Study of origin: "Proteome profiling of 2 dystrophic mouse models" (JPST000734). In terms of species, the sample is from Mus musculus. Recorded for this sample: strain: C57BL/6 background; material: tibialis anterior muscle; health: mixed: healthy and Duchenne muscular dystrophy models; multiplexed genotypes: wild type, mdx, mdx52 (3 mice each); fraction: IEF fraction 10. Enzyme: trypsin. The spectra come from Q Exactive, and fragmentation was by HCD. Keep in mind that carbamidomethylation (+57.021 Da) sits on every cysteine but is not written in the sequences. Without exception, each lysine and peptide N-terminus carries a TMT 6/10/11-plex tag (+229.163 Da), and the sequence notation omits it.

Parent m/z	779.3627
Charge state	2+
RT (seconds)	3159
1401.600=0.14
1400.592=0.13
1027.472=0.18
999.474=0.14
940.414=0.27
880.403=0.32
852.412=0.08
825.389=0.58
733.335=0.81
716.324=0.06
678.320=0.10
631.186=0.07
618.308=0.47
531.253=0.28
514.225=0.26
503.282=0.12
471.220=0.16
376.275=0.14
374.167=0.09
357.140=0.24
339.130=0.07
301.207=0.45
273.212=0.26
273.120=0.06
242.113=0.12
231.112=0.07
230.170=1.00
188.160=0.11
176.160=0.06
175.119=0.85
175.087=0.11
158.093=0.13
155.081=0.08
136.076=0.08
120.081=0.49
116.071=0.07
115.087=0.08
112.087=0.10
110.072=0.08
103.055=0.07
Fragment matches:
  175.119 y1
  531.253 y5
  678.320 y6
  825.389 y7
  940.414 y8
  301.207 b1
  503.282 b2
  618.308 b3
  733.335 b4
  880.403 b5
  1027.472 b6
  158.093 y1-NH3
  273.120 y2-NH3
  514.225 y5-NH3
  273.212 a1
  852.412 a5
  999.474 a6
  155.081 internal PG
  242.113 internal PGS
  357.140 internal PGSD
  112.087 imm. R-NH3
  120.081 imm. F
  230.170 intact tag
Best candidate: AW(+15.99)DDFFPGSDR
Conf.: good, 90%
Molecular formula: C68[13C]4H97N16[15N]O22
Calculated monoisotopic mass: 1556.7099 Da
Matched intensity: 82%
Cleavages seen: 7 of 10
Organism: Mus musculus
Measured neutral mass: 1556.711 Da
Order not shown by the fragments: P7-D10